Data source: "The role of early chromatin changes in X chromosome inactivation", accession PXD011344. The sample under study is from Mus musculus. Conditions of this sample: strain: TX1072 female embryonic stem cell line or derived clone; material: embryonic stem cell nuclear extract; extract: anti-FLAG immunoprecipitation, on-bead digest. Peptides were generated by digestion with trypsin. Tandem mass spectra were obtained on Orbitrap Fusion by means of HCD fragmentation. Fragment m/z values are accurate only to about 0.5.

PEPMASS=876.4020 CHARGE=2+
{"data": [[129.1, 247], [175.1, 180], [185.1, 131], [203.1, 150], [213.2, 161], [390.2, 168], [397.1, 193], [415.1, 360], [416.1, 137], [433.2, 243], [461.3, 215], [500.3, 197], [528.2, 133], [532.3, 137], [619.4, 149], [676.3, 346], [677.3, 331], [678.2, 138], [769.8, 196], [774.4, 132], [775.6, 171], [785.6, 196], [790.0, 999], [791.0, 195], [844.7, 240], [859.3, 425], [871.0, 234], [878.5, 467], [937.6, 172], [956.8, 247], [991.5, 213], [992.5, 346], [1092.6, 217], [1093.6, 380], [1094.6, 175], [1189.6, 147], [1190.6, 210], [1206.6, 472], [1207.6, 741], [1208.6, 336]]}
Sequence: ETSDINTDSLGSAANEK
Est. probability: 0.99
Modified residues: none
Theoretical neutral mass: 1750.7857 Da
Explained intensity: 37%
Bonds covered: 9 of 16
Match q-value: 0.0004
Protein: DBF4-type zinc finger-containing protein 2 homolog (Zdbf2, Q5SS00)
Residues: 1585-1601
Organism: Mus musculus
Measured neutral mass: 1750.789 Da
Order taken from the database: E1-D4, D8-L10, N15-K17
Peak labels: 129.1 (y1-H2O), 203.1 (a2), 213.2 (b2-H2O), 390.2 (y3), 415.1 (b4-H2O), 416.1 (b4-H2O iso1), 433.2 (b4), 461.3 (y4), 528.2 (b5-H2O), 532.3 (y5), 619.4 (y6), 676.3 (y7), 859.3 (b8-NH3), 991.5 (y10), 1092.6 (y11), 1189.6 (y12-NH3), 1206.6 (y12)